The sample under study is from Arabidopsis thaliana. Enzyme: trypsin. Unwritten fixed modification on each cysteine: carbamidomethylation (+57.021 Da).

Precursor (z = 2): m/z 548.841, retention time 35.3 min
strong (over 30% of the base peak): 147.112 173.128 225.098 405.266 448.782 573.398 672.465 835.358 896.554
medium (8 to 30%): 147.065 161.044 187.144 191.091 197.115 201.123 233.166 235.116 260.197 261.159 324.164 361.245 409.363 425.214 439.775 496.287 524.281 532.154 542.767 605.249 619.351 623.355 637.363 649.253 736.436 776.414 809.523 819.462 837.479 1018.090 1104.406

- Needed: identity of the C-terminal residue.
  K (lysine).

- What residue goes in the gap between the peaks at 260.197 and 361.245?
  Difference 101.048, in line with threonine (T) (residue mass 101.048).

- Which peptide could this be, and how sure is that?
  {"SISHVVITLK": 0.99}

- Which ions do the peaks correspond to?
  147.112  y1 +K
260.197  y2 +L
361.245  y3 +T
573.398  y5 +VI
672.465  y6 +V
809.523  y7 +H
405.266  y7++
896.554  y8 +S
448.782  y8++
201.123  b2 +SI
425.214  b4 +SH
524.281  b5 +V
623.355  b6 +V
736.436  b7 +I
837.479  b8 +T
439.775  y8-H2O++
173.128  a2
496.287  a5
225.098  internal SH
324.164  internal SHV

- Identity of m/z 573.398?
  Ion: y5. m/z: 573.398. Corresponds to the last 5 residues (VITLK), charge 1+.

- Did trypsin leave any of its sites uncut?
  No missed cleavages.

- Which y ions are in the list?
  y1, y2, y3, y5, y6, y7 and y8.